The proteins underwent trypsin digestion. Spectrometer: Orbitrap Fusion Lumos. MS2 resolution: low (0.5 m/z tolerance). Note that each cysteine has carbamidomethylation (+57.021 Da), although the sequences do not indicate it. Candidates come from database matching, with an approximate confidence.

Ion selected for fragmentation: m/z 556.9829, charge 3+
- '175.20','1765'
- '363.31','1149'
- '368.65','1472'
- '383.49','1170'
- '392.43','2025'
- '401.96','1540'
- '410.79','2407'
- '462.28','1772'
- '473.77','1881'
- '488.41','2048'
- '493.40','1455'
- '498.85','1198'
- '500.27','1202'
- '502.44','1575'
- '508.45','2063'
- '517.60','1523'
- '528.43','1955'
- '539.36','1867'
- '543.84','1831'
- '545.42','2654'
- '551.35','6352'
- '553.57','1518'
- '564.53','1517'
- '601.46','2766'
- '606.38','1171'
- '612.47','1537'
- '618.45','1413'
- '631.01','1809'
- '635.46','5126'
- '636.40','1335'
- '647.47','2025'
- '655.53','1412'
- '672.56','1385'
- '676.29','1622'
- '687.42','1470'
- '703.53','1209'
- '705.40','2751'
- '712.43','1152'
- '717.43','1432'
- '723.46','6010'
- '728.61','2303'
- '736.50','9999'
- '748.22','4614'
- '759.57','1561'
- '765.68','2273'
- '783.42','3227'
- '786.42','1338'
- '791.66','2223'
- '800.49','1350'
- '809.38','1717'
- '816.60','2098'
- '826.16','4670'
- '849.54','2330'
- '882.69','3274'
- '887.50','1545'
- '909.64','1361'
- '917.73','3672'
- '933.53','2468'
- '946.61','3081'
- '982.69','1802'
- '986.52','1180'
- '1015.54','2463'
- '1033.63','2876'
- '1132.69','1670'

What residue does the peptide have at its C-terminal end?
It is lysine (K).

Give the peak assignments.
ion	m/z
b2	175.20
b8²⁺	410.79
y8²⁺	473.77
y4	488.41
y9-H2O²⁺ or b14³⁺	508.45
parent-H2O³⁺	551.35
y5-NH3 or b6-H2O	618.45
y11²⁺	631.01
y5	635.46
b7-H2O	705.40
b7	723.46
y6	736.50
y13²⁺	748.22
y14²⁺	791.66
y7	849.54
b9	933.53
y8	946.61
y9	1033.63
y10	1132.69

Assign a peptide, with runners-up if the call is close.
SSSFKVSPLTFNVKK
Est. probability: 99%

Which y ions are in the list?
y4, y5, y6, y7, y8, y9, y10, y11, y13 and y14.

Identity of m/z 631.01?
The ion at m/z 631.01 is y11²⁺, corresponding to the last 11 residues (KVSPLTFNVKK), charge 2+.

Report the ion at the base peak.
m/z 736.50 is y6: the last 6 residues (TFNVKK), charge 1+.

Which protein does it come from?
Caveolae-associated protein 2 (CAVIN2, A0A6J0UZT4), residues 297 to 311.